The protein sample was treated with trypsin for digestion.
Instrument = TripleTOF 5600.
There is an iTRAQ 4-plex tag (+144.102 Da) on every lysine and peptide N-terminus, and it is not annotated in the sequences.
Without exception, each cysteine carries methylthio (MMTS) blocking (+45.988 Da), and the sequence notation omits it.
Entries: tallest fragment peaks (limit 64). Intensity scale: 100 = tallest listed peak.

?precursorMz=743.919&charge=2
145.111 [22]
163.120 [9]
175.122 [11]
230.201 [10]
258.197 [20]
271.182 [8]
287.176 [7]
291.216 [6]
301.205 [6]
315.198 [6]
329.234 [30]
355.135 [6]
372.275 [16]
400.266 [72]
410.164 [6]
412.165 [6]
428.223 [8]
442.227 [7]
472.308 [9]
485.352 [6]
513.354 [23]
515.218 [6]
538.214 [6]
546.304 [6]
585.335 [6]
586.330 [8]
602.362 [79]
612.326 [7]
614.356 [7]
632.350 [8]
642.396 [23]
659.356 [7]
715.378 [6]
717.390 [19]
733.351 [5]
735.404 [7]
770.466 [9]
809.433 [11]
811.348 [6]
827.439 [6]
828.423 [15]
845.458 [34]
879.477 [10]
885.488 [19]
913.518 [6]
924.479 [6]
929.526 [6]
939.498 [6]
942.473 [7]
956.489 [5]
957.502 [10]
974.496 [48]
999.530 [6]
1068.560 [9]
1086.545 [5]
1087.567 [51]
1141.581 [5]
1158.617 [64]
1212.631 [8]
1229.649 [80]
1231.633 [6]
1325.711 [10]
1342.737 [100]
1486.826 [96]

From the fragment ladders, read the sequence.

The precursor ion at m/z 743.919 carries charge 2+, so its neutral mass is 1485.823 Da.

y ladder as read from the C-terminus, with water plus a proton (19.018) as the base:
y1 175.122: +156.104 = R
y 602.362: +427.240 = a stretch that the mass alone does not identify
y 717.390: +115.028 = D
y 845.458: +128.068 = Q
y 974.496: +129.038 = E
y 1087.567: +113.071 = L/I
y 1158.617: +71.050 = A
y 1229.649: +71.032 = A
Gap from the last y ion to MH+: 257.18 = L/I with the terminal +144.10

b ions in order from the N-terminus, measured from a proton (1.007):
b1 258.197: +257.190 = L/I with the terminal +144.10
b2 329.234: +71.037 = A
b3 400.266: +71.032 = A
b4 513.354: +113.088 = L/I
b5 642.396: +129.042 = E
b6 770.466: +128.070 = Q
b7 885.488: +115.022 = D
b 999.530: +114.042 = a mass that would fit N, or G + G
b 1086.545: +87.015 = S
Gap between the last b ion and the whole peptide (MH+, less water): 382.28 = a stretch that the mass alone does not identify

From b 1086.545, y 175.122 and the neutral mass: 226.17 = a mass that would fit L/I + L/I

Together the steps give LAALEQD<114.042>S<226.17>R, with each open stretch written as its mass. Mass does not tell L from I, so L stands for either.

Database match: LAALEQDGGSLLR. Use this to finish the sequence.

114.042 = GG (calculated 114.043)
226.17 = LL (calculated 226.168)
Peptide mass: 1485.827 Da (calculated).

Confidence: 0.99
Labelled peaks: y12 = 1229.65, y6 = 602.36, b3 = 400.27, y11 = 1158.62, y10 = 1087.57, y9 = 974.50, y8 = 845.46, b2 = 329.23, b5 = 642.40, b4 = 513.35, tag ion = 145.11, b1 = 258.20, y7 = 717.39, b7 = 885.49, a3 = 372.28, y8-NH3 = 828.42, y1 = 175.12, a1 = 230.20, b10-H2O = 1068.56, b6 = 770.47, y12-NH3 = 1212.63, y2-NH3 = 271.18, prec-NH3++ = 735.40, b8-H2O = 924.48, y6-NH3 = 585.34, b9 = 999.53, y8-H2O = 827.44, y9-H2O = 956.49, y11-NH3 = 1141.58, b10 = 1086.55